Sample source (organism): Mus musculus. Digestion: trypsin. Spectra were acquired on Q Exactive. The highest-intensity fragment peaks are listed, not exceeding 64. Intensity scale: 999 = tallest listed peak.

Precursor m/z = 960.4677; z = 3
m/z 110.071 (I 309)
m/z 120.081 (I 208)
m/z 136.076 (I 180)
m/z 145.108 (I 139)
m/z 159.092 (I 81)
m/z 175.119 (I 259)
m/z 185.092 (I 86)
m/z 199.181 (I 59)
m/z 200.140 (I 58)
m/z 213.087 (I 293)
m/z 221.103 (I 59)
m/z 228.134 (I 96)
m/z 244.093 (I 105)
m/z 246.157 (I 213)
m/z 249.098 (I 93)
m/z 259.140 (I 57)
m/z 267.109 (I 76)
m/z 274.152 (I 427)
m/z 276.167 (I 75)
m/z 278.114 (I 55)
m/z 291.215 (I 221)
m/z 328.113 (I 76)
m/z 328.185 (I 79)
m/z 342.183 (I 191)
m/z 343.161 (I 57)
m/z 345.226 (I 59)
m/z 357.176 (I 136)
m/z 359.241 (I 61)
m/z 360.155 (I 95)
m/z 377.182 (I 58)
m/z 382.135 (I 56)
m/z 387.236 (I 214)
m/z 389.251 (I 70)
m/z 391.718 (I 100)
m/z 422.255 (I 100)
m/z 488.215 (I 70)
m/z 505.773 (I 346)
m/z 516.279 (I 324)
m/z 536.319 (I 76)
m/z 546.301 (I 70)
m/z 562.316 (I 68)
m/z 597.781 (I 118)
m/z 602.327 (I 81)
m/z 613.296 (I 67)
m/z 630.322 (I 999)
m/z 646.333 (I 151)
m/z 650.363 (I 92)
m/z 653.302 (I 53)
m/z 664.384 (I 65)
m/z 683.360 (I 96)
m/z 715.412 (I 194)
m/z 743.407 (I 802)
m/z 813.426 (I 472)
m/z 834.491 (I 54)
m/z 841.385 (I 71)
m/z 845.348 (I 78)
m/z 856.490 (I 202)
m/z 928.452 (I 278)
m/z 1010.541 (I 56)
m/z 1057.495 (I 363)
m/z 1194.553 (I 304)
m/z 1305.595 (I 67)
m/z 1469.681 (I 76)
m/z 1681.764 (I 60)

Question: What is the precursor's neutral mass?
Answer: It comes to 2878.381 Da, via (m/z − 1.00728) × 3.

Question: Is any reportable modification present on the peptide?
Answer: Yes, the peptide carries an iTRAQ 4-plex tag on the N-terminus.

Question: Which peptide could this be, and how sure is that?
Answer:
* [iTRAQ4plex]-EIENLILNDPDFQHEDYNFLTR | 99%

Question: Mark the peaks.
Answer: 175.119: y1+ | 276.167: y2+ | 389.251: y3+ | 536.319: y4+ | 650.363: y5+ | 813.426: y6+ | 928.452: y7+ | 1057.495: y8+ | 1194.553: y9+ | 597.781: y9++ | 1469.681: y11+ | 1681.764: y13+ | 841.385: y13++ | 274.152: b1+ | 387.236: b2+ | 516.279: b3+ | 630.322: b4+ | 743.407: b5+ | 856.490: b6+ | 259.140: y2-NH3+ | 1305.595: y10-NH3+ | 653.302: y10-NH3++ | 613.296: b4-NH3+ | 246.157: a1+ | 359.241: a2+ | 602.327: a4+ | 715.412: a5+ | 185.092: internal DP-CO | 200.140: internal NL-CO | 213.087: internal DP | 228.134: internal NL | 244.093: internal EN | 249.098: internal HE-H2O | 267.109: internal HE | 278.114: internal YN | 328.113: internal DPD | 343.161: internal LND | 357.176: internal IEN | 360.155: internal PDF | 382.135: internal HED | 488.215: internal PDFQ | 110.071: immonium H | 120.081: immonium F | 136.076: immonium Y | 145.108: tag ion